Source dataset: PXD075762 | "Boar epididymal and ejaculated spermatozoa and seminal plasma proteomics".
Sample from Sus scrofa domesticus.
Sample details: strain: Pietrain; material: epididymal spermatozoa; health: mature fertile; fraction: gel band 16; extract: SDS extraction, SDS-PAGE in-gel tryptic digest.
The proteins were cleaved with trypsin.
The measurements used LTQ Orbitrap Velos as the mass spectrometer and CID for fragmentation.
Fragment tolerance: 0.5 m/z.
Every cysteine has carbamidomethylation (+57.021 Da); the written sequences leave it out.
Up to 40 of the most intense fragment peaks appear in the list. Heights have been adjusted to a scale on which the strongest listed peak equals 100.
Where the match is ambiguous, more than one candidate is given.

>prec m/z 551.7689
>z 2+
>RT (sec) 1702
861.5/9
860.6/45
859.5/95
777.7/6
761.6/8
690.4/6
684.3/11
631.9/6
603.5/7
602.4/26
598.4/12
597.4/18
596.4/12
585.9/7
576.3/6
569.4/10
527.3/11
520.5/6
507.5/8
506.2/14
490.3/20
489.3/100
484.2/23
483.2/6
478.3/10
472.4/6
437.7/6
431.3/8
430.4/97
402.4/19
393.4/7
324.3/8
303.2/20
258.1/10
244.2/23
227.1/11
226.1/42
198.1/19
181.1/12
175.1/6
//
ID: QDPCISVQR (99%)
Mods: only the fixed ones
Precursor neutral mass: 1101.523 Da
What each peak is: 489.3 (y(4)), 430.4 (y(7)++), 859.5 (y(7)), 860.6 (y(7) M+1), 226.1 (b(2)-H2O), 602.4 (y(5)), 484.2 (b(4)-NH3), 244.2 (b(2)), 303.2 (y(2)), 490.3 (y(4) M+1), 402.4 (y(3)), 684.3 (b(6)-NH3), 324.3 (b(3)-NH3), 603.5 (y(5) M+1), 483.2 (b(4)-H2O), 175.1 (y(1)), 472.4 (y(4)-NH3)